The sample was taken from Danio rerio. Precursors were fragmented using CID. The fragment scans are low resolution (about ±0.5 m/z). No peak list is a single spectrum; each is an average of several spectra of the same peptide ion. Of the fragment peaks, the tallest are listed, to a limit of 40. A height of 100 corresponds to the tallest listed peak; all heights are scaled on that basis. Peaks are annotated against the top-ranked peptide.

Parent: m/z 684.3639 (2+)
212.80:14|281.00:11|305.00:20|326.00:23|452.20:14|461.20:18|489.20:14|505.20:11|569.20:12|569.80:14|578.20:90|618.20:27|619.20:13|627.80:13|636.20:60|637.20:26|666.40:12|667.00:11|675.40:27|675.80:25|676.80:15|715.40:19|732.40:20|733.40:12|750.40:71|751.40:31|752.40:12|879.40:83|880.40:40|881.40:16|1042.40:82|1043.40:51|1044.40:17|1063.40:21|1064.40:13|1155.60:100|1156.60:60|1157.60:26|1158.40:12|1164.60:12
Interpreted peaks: y3 (305.00); y4 (452.20); y6 (636.20); y7 (750.40); y8 (879.40); y9 (1042.40); y10 (1155.60); y10^2 (578.20); y11^2 (627.80); b3 (326.00); b4 (489.20); b5 (618.20); b6 (732.40); b9 (1063.40); b10 (1164.60); b6-NH3 (715.40); a4 (461.20); p-H2O^2 (675.40); b5 13C (619.20); y6 13C (637.20); b6 13C (733.40); y7 13C (751.40); y8 13C (880.40); y9 13C (1043.40); b9 13C (1064.40); y10 13C (1156.60)
Proposed peptide: IVLYENPSFTGK (prob. 0.99)
PTMs: none | Calculated monoisotopic mass: 1366.7133 Da | Matched intensity: 82% | Bond coverage: 9 of 11 | Residues whose order the peaks leave open: P7-S8, G11-K12